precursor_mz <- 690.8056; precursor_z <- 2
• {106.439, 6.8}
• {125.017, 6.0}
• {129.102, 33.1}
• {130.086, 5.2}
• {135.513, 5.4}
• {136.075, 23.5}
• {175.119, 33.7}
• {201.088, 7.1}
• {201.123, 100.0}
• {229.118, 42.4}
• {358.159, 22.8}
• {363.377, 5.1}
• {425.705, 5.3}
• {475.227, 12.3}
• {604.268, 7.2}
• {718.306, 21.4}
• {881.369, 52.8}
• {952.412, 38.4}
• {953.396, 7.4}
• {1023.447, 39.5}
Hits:
- DLEAAYNEGNER (99%)
Modified residues: none; Error: +0.9 ppm; Intensity explained: 84%; Cleavages seen: 8 of 11; Stretches of unproven order: D1-L2, G9-E11
Explained peaks:
• {106.439, 6.8} unassigned
• {125.017, 6.0} unassigned
• {129.102, 33.1} unassigned
• {130.086, 5.2} unassigned
• {135.513, 5.4} unassigned
• {136.075, 23.5} Imm-Y
• {175.119, 33.7} y1+
• {201.088, 7.1} int. EA
• {201.123, 100.0} a2+
• {229.118, 42.4} b2+
• {358.159, 22.8} b3+
• {363.377, 5.1} unassigned
• {425.705, 5.3} unassigned
• {475.227, 12.3} y4+
• {604.268, 7.2} y5+
• {718.306, 21.4} y6+
• {881.369, 52.8} y7+
• {952.412, 38.4} y8+
• {953.396, 7.4} unassigned
• {1023.447, 39.5} y9+

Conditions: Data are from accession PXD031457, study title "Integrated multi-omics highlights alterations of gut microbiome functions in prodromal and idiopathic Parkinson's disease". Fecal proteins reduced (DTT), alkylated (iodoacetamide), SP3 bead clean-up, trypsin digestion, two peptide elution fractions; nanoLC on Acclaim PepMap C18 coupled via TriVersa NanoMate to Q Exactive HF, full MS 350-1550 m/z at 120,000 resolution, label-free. Sample conditions: organism: human gut metagenome; material: feces. Cleaved with trypsin. Acquisition instrument: Q Exactive HF.